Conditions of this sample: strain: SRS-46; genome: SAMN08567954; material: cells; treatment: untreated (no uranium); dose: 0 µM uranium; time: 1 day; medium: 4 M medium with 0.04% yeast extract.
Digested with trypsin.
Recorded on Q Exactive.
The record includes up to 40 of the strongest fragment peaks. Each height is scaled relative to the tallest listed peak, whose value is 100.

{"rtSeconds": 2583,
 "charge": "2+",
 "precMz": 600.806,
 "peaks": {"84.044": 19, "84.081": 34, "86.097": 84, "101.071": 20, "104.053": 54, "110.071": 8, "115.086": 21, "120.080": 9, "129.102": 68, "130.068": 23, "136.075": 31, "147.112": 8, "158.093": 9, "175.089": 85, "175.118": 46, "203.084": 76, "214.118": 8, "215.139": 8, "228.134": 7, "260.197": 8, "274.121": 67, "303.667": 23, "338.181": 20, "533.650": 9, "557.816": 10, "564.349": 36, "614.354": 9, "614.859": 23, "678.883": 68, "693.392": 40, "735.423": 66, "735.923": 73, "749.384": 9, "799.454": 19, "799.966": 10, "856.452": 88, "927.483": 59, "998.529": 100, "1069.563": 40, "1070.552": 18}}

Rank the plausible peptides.
MAAAYELLYR (very strong, 99%)

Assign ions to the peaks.
immonium E-H2O 84.04
immonium L/I 86.10
immonium M 104.05
immonium Y 136.08
y1-NH3 158.09
a2 175.09
y1 175.12
b2 203.08
int AAA 214.12
b3 274.12
y2 338.18
y4 564.35
y5 693.39
y6 856.45
y7 927.48
y8 998.53
y9 1069.56